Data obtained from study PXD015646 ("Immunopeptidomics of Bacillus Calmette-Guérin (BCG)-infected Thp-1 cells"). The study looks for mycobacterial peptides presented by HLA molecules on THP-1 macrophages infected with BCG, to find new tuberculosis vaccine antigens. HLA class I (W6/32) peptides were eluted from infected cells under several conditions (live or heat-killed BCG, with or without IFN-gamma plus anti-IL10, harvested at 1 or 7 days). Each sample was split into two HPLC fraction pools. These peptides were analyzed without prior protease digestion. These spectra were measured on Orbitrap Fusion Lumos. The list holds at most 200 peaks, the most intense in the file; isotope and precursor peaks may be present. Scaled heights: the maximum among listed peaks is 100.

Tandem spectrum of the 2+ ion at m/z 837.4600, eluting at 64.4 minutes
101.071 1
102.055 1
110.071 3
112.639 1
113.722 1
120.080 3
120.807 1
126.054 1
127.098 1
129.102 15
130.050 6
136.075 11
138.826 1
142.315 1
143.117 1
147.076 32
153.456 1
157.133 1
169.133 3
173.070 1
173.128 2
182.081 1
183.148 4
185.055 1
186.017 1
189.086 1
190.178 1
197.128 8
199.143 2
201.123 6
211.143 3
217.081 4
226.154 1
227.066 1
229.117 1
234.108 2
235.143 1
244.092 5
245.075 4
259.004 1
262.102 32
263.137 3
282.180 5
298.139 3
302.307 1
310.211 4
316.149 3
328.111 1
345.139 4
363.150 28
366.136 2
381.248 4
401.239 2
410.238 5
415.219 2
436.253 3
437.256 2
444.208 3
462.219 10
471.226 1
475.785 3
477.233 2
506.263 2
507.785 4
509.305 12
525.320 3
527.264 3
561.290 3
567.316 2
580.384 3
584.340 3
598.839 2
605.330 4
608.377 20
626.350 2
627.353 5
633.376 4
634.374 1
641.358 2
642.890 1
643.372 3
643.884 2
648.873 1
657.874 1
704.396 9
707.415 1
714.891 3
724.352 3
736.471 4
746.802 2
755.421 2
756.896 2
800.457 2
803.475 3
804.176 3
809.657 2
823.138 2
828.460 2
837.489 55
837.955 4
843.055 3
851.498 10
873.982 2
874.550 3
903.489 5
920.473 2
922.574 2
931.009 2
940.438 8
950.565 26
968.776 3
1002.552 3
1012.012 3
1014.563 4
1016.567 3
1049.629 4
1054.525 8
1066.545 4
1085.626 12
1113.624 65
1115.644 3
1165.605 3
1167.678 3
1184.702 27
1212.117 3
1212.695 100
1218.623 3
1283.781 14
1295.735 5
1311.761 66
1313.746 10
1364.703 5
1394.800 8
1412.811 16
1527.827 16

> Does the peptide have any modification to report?
No modifications to list.

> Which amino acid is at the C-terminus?
Glutamine, written Q.

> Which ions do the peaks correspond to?
147.076 (y1 +Q), 262.102 (y2 +D), 363.150 (y3 +T), 462.219 (y4 +V), 561.290 (y5 +V), 724.352 (y6 +Y), 1066.545 (y9 +KDV), 1165.605 (y10 +V), 1364.703 (y12 +AQ), 197.128 (b2 +VP), 310.211 (b3 +I), 381.248 (b4 +A), 509.305 (b5 +Q), 608.377 (b6 +V), 736.471 (b7 +K), 851.498 (b8 +D), 950.565 (b9 +V), 475.785 (b9^2+), 1113.624 (b10 +Y), 1212.695 (b11 +V), 1311.761 (b12 +V), 1412.811 (b13 +T), 1527.827 (b14 +D), 130.050 (y1-NH3), 244.092 (y2-H2O), 245.075 (y2-NH3), 345.139 (y3-H2O), 444.208 (y4-H2O), 1394.800 (b13-H2O), 755.421 (b14-H2O^2+), 169.133 (a2), 580.384 (a6), 922.574 (a9), 1085.626 (a10), 1184.702 (a11), 173.128 (int. VT-CO), 183.148 (int. PI-CO), 189.086 (int. TD-CO), 199.143 (int. VV), 201.123 (int. VT), 211.143 (int. PI), 217.081 (int. TD), 235.143 (int. VY-CO), 263.137 (int. VY), 282.180 (int. PIA), 298.139 (int. VTD-H2O), 316.149 (int. VTD), 410.238 (int. PIAQ), 415.219 (int. VVTD), 477.233 (int. DVYV), 101.071 (Imm-Q), 136.075 (Imm-Y)

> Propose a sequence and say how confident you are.
* VPIAQVKDVYVVTDQ	confident